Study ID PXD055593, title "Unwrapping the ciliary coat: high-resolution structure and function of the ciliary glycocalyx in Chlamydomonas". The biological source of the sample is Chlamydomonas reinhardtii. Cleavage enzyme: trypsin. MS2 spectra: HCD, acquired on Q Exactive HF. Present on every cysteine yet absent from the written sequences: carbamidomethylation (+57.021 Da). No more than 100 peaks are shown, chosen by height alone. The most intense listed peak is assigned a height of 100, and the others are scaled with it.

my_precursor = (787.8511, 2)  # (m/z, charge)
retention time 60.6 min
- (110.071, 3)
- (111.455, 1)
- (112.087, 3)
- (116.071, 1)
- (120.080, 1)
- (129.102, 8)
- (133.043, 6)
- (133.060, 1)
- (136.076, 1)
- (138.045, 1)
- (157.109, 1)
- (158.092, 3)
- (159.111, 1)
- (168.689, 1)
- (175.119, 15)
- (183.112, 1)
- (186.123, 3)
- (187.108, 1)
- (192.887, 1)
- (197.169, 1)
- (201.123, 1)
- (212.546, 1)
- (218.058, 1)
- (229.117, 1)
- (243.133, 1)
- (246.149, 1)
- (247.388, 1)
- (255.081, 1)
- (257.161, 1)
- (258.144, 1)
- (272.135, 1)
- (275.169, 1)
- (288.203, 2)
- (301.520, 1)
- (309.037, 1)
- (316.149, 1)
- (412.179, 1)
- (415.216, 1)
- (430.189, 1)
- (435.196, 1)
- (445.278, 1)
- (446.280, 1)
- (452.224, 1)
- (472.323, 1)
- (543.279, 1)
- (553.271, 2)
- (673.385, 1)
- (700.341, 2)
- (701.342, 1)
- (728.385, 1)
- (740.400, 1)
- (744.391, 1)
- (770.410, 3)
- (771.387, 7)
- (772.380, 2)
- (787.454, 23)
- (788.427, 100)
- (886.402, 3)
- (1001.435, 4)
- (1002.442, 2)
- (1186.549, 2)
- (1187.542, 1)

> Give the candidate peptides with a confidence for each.
LDCGKDDAFTYNR
Est. probability: 0.99

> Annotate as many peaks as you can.
imm. R-NH3	112.087
imm. F	120.080
imm. C(cam)	133.043
imm. Y	136.076
y1-H2O	157.109
y1-NH3	158.092
y1	175.119
int. GK	186.123
a2	201.123
int. CG	218.058
b2	229.117
y2-NH3	272.135
int. KDDA	430.189
y3-NH3	435.196
y3	452.224
y4	553.271
y5	700.341
y5+i	701.342
y7	886.402
y8	1001.435
y8+i	1002.442
y10	1186.549
y10+i	1187.542

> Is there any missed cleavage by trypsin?
1 skipped, after K5.

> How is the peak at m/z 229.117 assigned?
m/z: 229.117 | Ion: b2 | Description: the first 2 residues (LD), charge 1+